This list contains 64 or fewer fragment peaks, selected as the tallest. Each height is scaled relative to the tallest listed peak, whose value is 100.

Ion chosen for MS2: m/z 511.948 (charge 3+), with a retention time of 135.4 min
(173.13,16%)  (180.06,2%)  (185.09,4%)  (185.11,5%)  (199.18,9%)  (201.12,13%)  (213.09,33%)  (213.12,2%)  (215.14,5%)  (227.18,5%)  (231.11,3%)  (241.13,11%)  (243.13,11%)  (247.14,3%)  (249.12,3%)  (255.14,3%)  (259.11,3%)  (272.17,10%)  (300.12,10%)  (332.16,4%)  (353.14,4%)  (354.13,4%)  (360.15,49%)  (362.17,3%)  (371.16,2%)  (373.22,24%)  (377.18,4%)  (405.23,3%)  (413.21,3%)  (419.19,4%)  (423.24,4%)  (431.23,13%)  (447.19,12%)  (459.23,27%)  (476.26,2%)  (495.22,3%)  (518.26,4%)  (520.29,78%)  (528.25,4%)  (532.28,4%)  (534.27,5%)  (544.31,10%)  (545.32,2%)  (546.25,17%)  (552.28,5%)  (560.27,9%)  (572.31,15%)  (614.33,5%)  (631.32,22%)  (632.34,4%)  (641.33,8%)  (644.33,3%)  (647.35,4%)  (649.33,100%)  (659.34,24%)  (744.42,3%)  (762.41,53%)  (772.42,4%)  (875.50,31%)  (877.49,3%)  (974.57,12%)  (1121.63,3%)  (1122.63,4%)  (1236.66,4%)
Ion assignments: y2 272.17, y3 373.22, y4 520.29, y5 649.33, y6 762.41, y7 875.50, y8 974.57, y9 1121.63, y10 1236.66, b2 201.12, b5 560.27, b6 659.34, b7 772.42, y2-NH3 255.14, y5-H2O 631.32, b6-H2O 641.33, a2 173.13, a5 532.28, internal SP 185.09, internal LL-CO 199.18, internal PD 213.09, internal LE-CO 215.14, internal LL 227.18, internal FT-H2O 231.11, internal LE 243.13, internal FV 247.14, internal FT 249.12, internal SPD 300.12, internal PDF 360.15, internal DFV 362.17, internal FTR 405.23, internal SPDF 447.19, internal PDFV 459.23, internal EFTR 534.27, y9 M+1 1122.63
ID: ISPDFVLLEFTRP
P(correct): 99%
Mods: none
Organism: Bdellovibrio bacteriovorus
Precursor neutral mass: 1532.822 Da

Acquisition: Recorded for this sample: organism: Bdellovibrio bacteriovorus; material: cells; extract: whole cell extract; method: Q Exactive, HCD, 120 min gradient. Protease: trypsin. These are HCD spectra.